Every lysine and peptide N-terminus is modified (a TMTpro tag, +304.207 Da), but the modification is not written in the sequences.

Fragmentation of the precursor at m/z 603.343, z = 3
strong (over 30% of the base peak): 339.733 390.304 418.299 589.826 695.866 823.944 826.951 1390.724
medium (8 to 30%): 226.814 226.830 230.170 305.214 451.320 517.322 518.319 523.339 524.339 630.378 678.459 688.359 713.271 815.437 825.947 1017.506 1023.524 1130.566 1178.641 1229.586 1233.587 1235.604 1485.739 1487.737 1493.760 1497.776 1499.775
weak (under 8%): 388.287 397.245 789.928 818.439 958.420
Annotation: 305.21 [tag ion], 339.73 [y3++], 390.30 [a1], 397.25 [y4++], 418.30 [b1], 451.32 [y1], 589.83 [y8++], 630.38 [b3], 678.46 [y3], 695.87 [y10++], 1130.57 [b8], 1178.64 [y8], 1390.72 [y10]
Putative IDs:
1. IPDGQAEDARK, firm
PTMs: only the fixed ones | Molecular formula: C65[13C]14H132N18[15N]4O25 | Calculated monoisotopic mass: 1807.0085 Da | Precursor neutral mass: 1807.007 Da | Stretches of unproven order: P2-D3, G4-E7, A9-R10

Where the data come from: Digestion: trypsin. Spectra were acquired on Orbitrap Fusion Lumos.